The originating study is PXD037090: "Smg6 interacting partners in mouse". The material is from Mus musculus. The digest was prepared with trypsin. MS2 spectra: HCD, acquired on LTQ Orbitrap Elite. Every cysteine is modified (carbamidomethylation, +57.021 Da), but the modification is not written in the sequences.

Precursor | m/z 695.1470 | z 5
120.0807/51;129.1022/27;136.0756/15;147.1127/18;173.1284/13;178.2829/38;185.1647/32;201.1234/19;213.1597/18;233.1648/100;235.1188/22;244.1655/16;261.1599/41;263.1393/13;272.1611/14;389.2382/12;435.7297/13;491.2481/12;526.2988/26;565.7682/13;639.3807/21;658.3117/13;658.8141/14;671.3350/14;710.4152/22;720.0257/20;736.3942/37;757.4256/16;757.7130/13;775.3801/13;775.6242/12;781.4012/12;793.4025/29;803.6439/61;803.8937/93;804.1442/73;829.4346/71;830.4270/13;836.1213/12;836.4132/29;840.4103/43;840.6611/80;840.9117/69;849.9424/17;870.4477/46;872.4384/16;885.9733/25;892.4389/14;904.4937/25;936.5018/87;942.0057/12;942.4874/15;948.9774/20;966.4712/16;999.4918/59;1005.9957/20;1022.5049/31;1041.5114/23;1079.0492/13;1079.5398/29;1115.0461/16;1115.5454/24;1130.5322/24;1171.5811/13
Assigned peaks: 147.11 = y1 +K, 389.24 = y3 +LE, 526.30 = y4 +H, 639.38 = y5 +L, 710.42 = y6 +A, 870.45 = y7 +C, 435.73 = y7++, 999.49 = y8 +E, 1130.53 = y9 +M, 565.77 = y9++, 658.31 = y11++ +NA, 261.16 = b2 +IF, 885.97 = b14++, 1022.50 = b17++ +ESG, 1079.05 = b18++ +L, 757.71 = b19+++ +N, 1171.58 = b20++ +A, 781.40 = b20+++, 129.10 = y1-H2O, 491.25 = y8-H2O++, 233.16 = a2, 120.08 = Imm-F, 658.81 = y11++ iso1
Match: IFLQDIKKPDRDDWESGLNAMECALHLEK (prob. 90%)
Calculated monoisotopic mass: 3470.6963 Da
Share of listed intensity explained: 34%
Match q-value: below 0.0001
From protein: Ferritin heavy chain (Fth1, P09528)
Neutral mass: 3470.699 Da
Residues whose order the peaks leave open: I1-F2, L3-W14, E15-G17, L27-E28